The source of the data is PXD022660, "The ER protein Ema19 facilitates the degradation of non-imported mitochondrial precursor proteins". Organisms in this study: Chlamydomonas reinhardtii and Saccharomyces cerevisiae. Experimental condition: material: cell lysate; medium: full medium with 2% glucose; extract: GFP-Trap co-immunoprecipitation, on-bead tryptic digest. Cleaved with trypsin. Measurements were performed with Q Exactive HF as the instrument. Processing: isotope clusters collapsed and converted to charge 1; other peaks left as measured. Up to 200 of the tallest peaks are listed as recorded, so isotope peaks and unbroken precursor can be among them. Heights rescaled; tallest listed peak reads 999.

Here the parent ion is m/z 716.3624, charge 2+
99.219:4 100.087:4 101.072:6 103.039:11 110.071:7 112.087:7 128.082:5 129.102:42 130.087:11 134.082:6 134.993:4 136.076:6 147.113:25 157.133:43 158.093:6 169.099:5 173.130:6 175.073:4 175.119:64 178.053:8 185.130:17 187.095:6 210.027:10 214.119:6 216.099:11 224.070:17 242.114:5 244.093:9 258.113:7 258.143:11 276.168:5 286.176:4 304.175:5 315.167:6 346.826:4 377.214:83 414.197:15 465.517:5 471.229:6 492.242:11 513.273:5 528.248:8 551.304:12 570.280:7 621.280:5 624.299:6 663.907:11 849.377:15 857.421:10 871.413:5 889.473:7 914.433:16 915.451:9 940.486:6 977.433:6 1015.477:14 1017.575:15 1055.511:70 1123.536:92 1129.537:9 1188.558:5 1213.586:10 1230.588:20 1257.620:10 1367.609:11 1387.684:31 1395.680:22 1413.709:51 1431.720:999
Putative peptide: AITNTGPREDTTR
Confidence: 90%
Mods: none; Monoisotopic mass: 1430.7114 Da; Precursor error: -0.8 ppm; Matched intensity: 70%; Cleavages seen: 7 of 12; Protein: Small ribosomal subunit protein uS7 (RPS5, P26783); Organism: Saccharomyces cerevisiae; Residues the ladder does not order: A1-I2, N4-R8
Peak labels: p at 1431.72 | y3 at 377.21 | b10 at 1055.51 | y1 at 175.12 | a2 at 157.13 | y11-NH3 at 1230.59 | b2 at 185.13 | y8-NH3 at 914.43 | y9-NH3 at 1015.48 | y4 at 492.24 | y7-NH3 at 857.42 | b12 at 1257.62 | y10-NH3 at 1129.54 | R-NH3 immonium at 112.09 | y1-NH3 at 158.09 | y11²⁺ at 624.30 | b9 at 940.49 | y5 at 621.28 | y2 at 276.17 | b3 at 286.18